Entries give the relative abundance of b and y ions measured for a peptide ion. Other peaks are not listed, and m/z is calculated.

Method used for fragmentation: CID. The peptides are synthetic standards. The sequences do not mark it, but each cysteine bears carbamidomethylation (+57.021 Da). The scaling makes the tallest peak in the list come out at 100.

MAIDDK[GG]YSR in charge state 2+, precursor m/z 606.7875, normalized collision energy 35
(175.119,5.0) = y1
(203.085,14.0) = b2
(262.151,10.0) = y2
(316.169,11.0) = b3
(391.693,2.0) = y5^2+
(425.214,18.0) = y3
(431.196,9.0) = b4
(449.207,7.0) = y6^2+
(476.216,1.0) = b7^2+
(505.749,100.0) = y7^2+
(541.267,30.0) = y8^2+
(546.223,9.0) = b5
(667.352,18.0) = y4
(782.379,28.0) = y5
(788.361,7.0) = b6
(897.406,69.0) = y6
(951.424,8.0) = b7
(1010.490,29.0) = y7
(1038.456,4.0) = b8
(1081.527,7.0) = y8

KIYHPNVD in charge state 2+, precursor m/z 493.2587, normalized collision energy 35
(233.113,4.0) = y2
(242.186,2.0) = b2
(347.156,2.0) = y3
(377.206,21.0) = b6^2+
(405.250,7.0) = b3
(426.740,100.0) = b7^2+
(429.211,2.0) = y7^2+
(444.209,68.0) = y4
(542.309,76.0) = b4
(581.268,10.0) = y5
(639.361,4.0) = b5
(744.331,14.0) = y6
(753.404,11.0) = b6
(852.473,2.0) = b7
(857.415,17.0) = y7

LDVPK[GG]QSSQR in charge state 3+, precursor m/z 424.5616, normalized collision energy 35
(175.119,1.0) = y1
(229.118,21.0) = b2
(303.178,6.0) = y2
(328.187,20.0) = b3
(334.192,6.0) = b5^2+
(390.210,11.0) = y3
(398.222,7.0) = b6^2+
(441.738,3.0) = b7^2+
(472.749,100.0) = y7^2+
(477.242,25.0) = y4
(522.283,92.0) = y8^2+
(579.797,18.0) = y9^2+
(605.300,6.0) = y5
(667.377,2.0) = b5

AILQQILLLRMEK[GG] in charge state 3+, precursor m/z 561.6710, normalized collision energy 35
(185.128,8.0) = b2
(261.156,6.0) = y1
(298.213,2.0) = b3
(339.174,2.0) = y4^2+
(390.198,3.0) = y2
(395.716,3.0) = y5^2+
(426.271,2.0) = b4
(452.258,12.0) = y6^2+
(508.800,6.0) = y7^2+
(521.239,5.0) = y3
(554.330,1.0) = b5
(581.887,7.0) = b10^2+
(629.371,13.0) = y9^2+
(647.407,2.0) = b11^2+
(667.414,6.0) = b6
(677.340,7.0) = y4
(693.400,30.0) = y10^2+
(711.929,4.0) = b12^2+
(749.942,100.0) = y11^2+
(780.498,5.0) = b7
(790.424,4.0) = y5
(806.484,2.0) = y12^2+
(893.582,2.0) = b8
(903.508,2.0) = y6
(1006.666,1.0) = b9

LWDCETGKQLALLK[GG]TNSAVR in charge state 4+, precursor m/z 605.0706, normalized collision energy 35
(274.187,1.0) = y2
(300.171,9.0) = b2
(345.224,2.0) = y3
(415.198,2.0) = b3
(432.257,4.0) = y4
(445.246,7.0) = y7^2+
(501.788,7.0) = y8^2+
(538.321,1.0) = y14^3+
(546.299,7.0) = y5
(558.330,9.0) = y9^2+
(559.750,3.0) = b9^2+
(572.004,4.0) = y15^3+
(575.228,1.0) = b4
(590.978,3.0) = b14^3+
(593.849,7.0) = y10^2+
(615.018,2.0) = y16^3+
(616.292,2.0) = b10^2+
(647.347,13.0) = y6
(650.391,3.0) = y11^2+
(651.811,4.0) = b11^2+
(662.675,3.0) = b16^3+
(668.362,5.0) = y17^3+
(691.686,1.0) = b17^3+
(704.271,1.0) = b5
(706.704,100.0) = y18^3+
(708.353,8.0) = b12^2+
(714.420,1.0) = y12^2+
(715.365,1.0) = b18^3+
(764.895,3.0) = b13^2+
(768.730,14.0) = y19^3+
(806.978,1.0) = y14^2+
(857.502,1.0) = y15^2+
(889.485,4.0) = y7
(922.023,1.0) = y16^2+
(1002.569,1.0) = y8

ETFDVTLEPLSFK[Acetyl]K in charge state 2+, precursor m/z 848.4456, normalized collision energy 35
(317.218,3.0) = y2
(464.287,6.0) = y3
(493.193,3.0) = b4
(551.319,13.0) = y4
(552.819,2.0) = y9^2+
(592.261,11.0) = b5
(659.866,2.0) = y11^2+
(664.403,1.0) = y5
(693.309,4.0) = b6
(733.401,5.0) = y12^2+
(761.456,100.0) = y6
(806.393,11.0) = b7
(890.498,61.0) = y7
(935.436,22.0) = b8
(1003.582,32.0) = y8
(1104.630,72.0) = y9
(1145.573,6.0) = b10
(1203.698,7.0) = y10
(1232.604,3.0) = b11
(1318.725,5.0) = y11
(1379.673,2.0) = b12
(1465.794,1.0) = y12
(1549.778,7.0) = b13

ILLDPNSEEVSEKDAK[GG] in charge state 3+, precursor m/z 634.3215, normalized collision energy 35
(227.175,7.0) = b2
(261.156,2.0) = y1
(332.193,1.0) = y2
(340.259,1.0) = b3
(455.286,3.0) = b4
(575.315,1.0) = y4
(723.839,21.0) = y12^2+
(781.352,20.0) = y13^2+
(785.386,2.0) = b14^2+
(791.389,3.0) = y6
(837.894,100.0) = y14^2+
(894.437,5.0) = y15^2+
(1011.499,2.0) = b9

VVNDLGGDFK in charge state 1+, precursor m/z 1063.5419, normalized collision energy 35
(409.208,5.0) = y3
(428.214,8.0) = b4
(466.230,15.0) = y4
(523.251,41.0) = y5
(541.298,15.0) = b5
(598.320,9.0) = b6
(636.335,100.0) = y6
(655.341,5.0) = b7
(751.362,24.0) = y7
(770.368,76.0) = b8
(865.405,49.0) = y8
(917.436,18.0) = b9
(964.473,8.0) = y9

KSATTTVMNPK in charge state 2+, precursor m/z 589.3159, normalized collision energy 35
(216.134,5.0) = b2
(244.166,30.0) = y2
(245.137,3.0) = b5^2+
(287.171,2.0) = b3
(295.661,2.0) = b6^2+
(345.195,1.0) = b7^2+
(358.208,13.0) = y3
(388.219,6.0) = b4
(410.715,2.0) = b8^2+
(467.737,1.0) = b9^2+
(481.752,2.0) = y9^2+
(489.267,20.0) = b5
(516.263,15.0) = b10^2+
(525.268,17.0) = y10^2+
(689.383,32.0) = b7
(790.413,28.0) = y7
(820.423,13.0) = b8
(891.460,22.0) = y8
(934.466,32.0) = b9
(962.498,33.0) = y9
(1031.519,16.0) = b10
(1049.530,100.0) = y10

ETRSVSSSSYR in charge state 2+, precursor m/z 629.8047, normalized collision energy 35
(231.098,1.6) = b2
(287.153,1.6) = b5^2+
(300.143,4.8) = y5^2+
(338.182,9.5) = y2
(343.659,4.8) = y6^2+
(374.185,3.2) = b7^2+
(387.199,15.9) = b3
(393.193,3.2) = y7^2+
(425.214,11.1) = y3
(436.709,6.3) = y8^2+
(461.217,4.8) = b9^2+
(474.231,9.5) = b4
(512.246,20.6) = y4
(514.760,33.3) = y9^2+
(542.749,4.8) = b10^2+
(565.283,71.4) = y10^2+
(573.299,28.6) = b5
(599.278,100.0) = y5
(660.331,17.5) = b6
(686.310,66.7) = y6
(747.363,15.9) = b7
(785.379,31.7) = y7
(834.395,14.3) = b8
(872.411,63.5) = y8
(921.427,28.6) = b9
(1028.512,3.2) = y9
(1084.491,39.7) = b10

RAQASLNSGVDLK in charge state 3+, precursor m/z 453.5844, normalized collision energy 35
(130.602,2.5) = y2^2+
(147.113,27.5) = y1
(188.116,5.0) = y3^2+
(214.124,5.0) = b4^2+
(228.146,15.0) = b2
(257.640,15.0) = b5^2+
(260.197,62.5) = y2
(309.676,17.5) = y6^2+
(314.182,27.5) = b6^2+
(356.204,25.0) = b3
(366.698,52.5) = y7^2+
(371.204,35.0) = b7^2+
(375.224,22.5) = y3
(414.720,100.0) = b8^2+
(423.240,30.0) = y8^2+
(427.241,27.5) = b4
(443.230,25.0) = b9^2+
(474.292,17.5) = y4
(492.765,17.5) = b10^2+
(502.275,5.0) = y10^2+
(514.273,62.5) = b5
(531.314,55.0) = y5
(550.278,40.0) = b11^2+
(566.304,22.5) = y11^2+
(601.822,10.0) = y12^2+
(606.820,65.0) = b12^2+
(618.346,67.5) = y6
(627.357,45.0) = b6
(732.389,55.0) = y7
(741.400,15.0) = b7
(828.432,10.0) = b8
(845.473,2.5) = y8

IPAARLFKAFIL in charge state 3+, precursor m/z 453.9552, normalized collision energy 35
(211.144,3.1) = b2
(558.340,7.7) = b10^2+
(575.361,46.2) = y10^2+
(614.882,15.4) = b11^2+
(623.887,100.0) = y11^2+

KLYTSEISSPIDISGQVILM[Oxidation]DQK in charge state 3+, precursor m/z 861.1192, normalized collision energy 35
(242.186,3.1) = b2
(253.652,3.1) = b4^2+
(269.121,1.6) = y4^2+
(275.171,3.1) = y2
(382.205,6.2) = y6^2+
(390.198,25.0) = y3
(405.250,3.1) = b3
(418.232,4.7) = b7^2+
(431.739,4.7) = y7^2+
(461.748,9.4) = b8^2+
(495.768,14.1) = y8^2+
(505.264,6.2) = b9^2+
(506.297,4.7) = b4
(524.279,12.5) = y9^2+
(537.234,64.1) = y4
(553.790,6.2) = b10^2+
(567.795,18.8) = y10^2+
(593.329,6.2) = b5
(610.332,9.4) = b11^2+
(624.337,7.8) = y11^2+
(650.318,96.9) = y5
(667.846,23.4) = b12^2+
(681.850,17.2) = y12^2+
(722.372,21.9) = b6
(724.388,26.6) = b13^2+
(738.392,15.6) = y13^2+
(763.402,100.0) = y6
(767.904,35.9) = b14^2+
(786.919,73.4) = y14^2+
(796.414,31.2) = b15^2+
(830.435,25.0) = y15^2+
(835.456,53.1) = b7
(860.444,1.6) = b16^2+
(873.951,10.9) = y16^2+
(909.978,81.2) = b17^2+
(922.488,23.4) = b8
(930.493,10.9) = y17^2+
(966.520,65.6) = b18^2+
(990.529,15.6) = y8
(1009.520,42.2) = b9
(1023.062,48.4) = b19^2+
(1038.530,14.1) = y19^2+
(1047.550,40.6) = y9
(1089.054,9.4) = y20^2+
(1096.580,48.4) = b20^2+
(1106.573,7.8) = b10
(1134.582,56.2) = y10
(1154.093,17.2) = b21^2+
(1170.586,12.5) = y21^2+
(1218.122,28.1) = b22^2+
(1219.657,29.7) = b11
(1247.666,12.5) = y11
(1334.684,14.1) = b12
(1362.693,10.9) = y12
(1447.768,12.5) = b13
(1475.777,3.1) = y13
(1534.800,1.6) = b14
(1591.821,4.7) = b15